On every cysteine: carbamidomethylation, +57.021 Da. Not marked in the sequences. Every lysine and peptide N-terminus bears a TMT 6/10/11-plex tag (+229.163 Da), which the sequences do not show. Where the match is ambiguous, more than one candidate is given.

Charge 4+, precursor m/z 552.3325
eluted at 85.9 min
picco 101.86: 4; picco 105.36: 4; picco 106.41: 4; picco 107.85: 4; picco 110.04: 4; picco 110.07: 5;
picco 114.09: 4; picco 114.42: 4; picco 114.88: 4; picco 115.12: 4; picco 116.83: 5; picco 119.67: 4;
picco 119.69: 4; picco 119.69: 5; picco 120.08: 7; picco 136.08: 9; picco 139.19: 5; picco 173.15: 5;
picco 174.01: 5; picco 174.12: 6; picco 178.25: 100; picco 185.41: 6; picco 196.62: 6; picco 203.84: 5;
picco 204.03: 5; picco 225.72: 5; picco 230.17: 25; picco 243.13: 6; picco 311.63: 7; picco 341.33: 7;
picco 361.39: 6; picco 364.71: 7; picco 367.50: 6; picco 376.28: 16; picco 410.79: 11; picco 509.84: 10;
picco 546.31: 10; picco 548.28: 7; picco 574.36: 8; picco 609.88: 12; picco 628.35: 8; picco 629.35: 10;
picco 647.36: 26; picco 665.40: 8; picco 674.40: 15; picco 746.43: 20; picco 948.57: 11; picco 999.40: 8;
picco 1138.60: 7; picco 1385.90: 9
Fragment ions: 230.17 [cleaved tag], 376.28 [y1], 509.84 [y5++], 546.31 [b4], 574.36 [y6++], 609.88 [y7++], 629.35 [b5-H2O], 647.36 [b5], 665.40 [y8-H2O++], 674.40 [y8++], 746.43 [b6]
Sequence: SATGTVIEAELDKGK 99%
Modified residues: only the fixed ones; Calculated mass: 2205.2825 Da; Precursor error: +8.3 ppm; Intensity explained: 33%; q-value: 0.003; Protein's organism: Desulfitobacterium hafniense

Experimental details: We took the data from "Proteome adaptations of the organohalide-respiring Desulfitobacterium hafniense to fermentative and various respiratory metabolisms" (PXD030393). The sample was taken from Desulfitobacterium hafniense DCB-2. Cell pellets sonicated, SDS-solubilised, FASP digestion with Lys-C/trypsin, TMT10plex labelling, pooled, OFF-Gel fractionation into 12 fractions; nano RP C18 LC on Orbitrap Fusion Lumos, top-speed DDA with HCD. Conditions of this sample: strain: DCB-2; material: cells; extract: OFF-Gel peptide fraction; fraction: 03. Proteolysis was carried out with trypsin. Mass spectrometer Orbitrap Fusion Lumos, fragmentation HCD.